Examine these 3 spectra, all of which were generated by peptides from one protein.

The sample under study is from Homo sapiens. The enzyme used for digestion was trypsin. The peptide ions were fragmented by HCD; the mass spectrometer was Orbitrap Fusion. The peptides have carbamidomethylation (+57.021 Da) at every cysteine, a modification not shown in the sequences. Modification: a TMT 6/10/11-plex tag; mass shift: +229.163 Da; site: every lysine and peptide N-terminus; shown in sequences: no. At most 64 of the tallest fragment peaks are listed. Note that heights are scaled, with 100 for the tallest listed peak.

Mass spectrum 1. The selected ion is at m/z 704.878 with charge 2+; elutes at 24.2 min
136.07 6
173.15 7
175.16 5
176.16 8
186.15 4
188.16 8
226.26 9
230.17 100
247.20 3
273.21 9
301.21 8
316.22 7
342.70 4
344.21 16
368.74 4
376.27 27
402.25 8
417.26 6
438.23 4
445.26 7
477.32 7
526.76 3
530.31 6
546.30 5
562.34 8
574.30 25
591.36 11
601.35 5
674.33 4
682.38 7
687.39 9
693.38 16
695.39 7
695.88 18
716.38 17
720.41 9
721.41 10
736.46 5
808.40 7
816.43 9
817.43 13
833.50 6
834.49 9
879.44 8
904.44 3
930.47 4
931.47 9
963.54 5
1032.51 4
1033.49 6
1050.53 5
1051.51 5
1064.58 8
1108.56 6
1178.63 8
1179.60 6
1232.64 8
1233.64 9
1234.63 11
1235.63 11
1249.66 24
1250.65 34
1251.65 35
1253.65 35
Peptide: ATQADMGEK
Confidence: confident, 99%
Interpreted peaks: y1 at 376.27, y3 at 562.34, y4 at 693.38, y5 at 808.40, y6 at 879.44, y8 at 1108.56, b1 at 301.21, b2 at 402.25, b3 at 530.31, b4 at 601.35, b5 at 716.38, b7 at 904.44, b8 at 1033.49, a1 at 273.21, parent-H2O^2+ at 695.88, cleaved tag at 230.17

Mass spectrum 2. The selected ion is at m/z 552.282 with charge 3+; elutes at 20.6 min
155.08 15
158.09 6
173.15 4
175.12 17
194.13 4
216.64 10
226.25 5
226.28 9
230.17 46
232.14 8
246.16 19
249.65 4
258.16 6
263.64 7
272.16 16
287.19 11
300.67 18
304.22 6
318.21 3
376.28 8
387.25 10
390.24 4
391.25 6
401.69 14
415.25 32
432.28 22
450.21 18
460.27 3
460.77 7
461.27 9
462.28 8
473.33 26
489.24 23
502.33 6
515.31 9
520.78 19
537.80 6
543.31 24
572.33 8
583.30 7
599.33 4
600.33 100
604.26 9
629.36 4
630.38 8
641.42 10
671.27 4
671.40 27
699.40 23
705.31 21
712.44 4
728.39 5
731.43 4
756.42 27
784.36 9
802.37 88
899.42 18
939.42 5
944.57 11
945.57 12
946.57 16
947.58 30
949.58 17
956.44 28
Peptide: GQQGVGPPTDNEAR
Confidence: confident, 99%
Interpreted peaks: y1 at 175.12, y2 at 246.16, y4 at 489.24, y5 at 604.26, y6 at 705.31, y7 at 802.37, y7^2+ at 401.69, y8 at 899.42, y8^2+ at 450.21, y9 at 956.44, b1 at 287.19, b2 at 415.25, b3 at 543.31, b4 at 600.33, b5 at 699.40, b6 at 756.42, y1-NH3 at 158.09, y7-H2O at 784.36, y9-NH3 at 939.42, b4-NH3 at 583.30, a2 at 387.25, a3 at 515.31, a4 at 572.33, a5 at 671.40, int. GP at 155.08, cleaved tag at 230.17

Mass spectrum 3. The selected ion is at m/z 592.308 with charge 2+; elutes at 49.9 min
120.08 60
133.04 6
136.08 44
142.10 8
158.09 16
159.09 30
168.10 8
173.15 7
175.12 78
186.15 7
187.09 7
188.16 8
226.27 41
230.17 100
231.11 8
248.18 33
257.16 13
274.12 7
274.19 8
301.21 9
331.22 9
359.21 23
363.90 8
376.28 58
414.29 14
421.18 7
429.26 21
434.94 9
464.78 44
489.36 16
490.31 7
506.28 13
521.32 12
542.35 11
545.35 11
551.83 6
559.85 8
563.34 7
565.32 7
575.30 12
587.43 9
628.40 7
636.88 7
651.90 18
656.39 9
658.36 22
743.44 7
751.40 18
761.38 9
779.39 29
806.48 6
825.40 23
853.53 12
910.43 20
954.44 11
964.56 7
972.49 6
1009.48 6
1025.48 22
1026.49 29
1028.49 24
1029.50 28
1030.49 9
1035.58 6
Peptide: EFSWMVR
Confidence: probable, 95%
Interpreted peaks: y1 at 175.12, y2 at 274.19, y6 at 825.40, b1 at 359.21, b2 at 506.28, b4 at 779.39, b5 at 910.43, y1-NH3 at 158.09, y2-NH3 at 257.16, b3-H2O at 575.30, b4-H2O at 761.38, a1 at 331.22, a3 at 565.32, a4 at 751.40, int. FSW at 421.18, F immonium at 120.08, W immonium at 159.09, cleaved tag at 230.17

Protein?
FYVE and coiled-coil domain-containing protein 1 (FYCO1, Q9BQS8).

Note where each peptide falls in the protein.
GQQGVGPPTDNEAR (752-765), ATQADMGEK (1051-1059), EFSWMVR (1185-1191).

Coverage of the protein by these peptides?
30 of its 1478 residues (2%).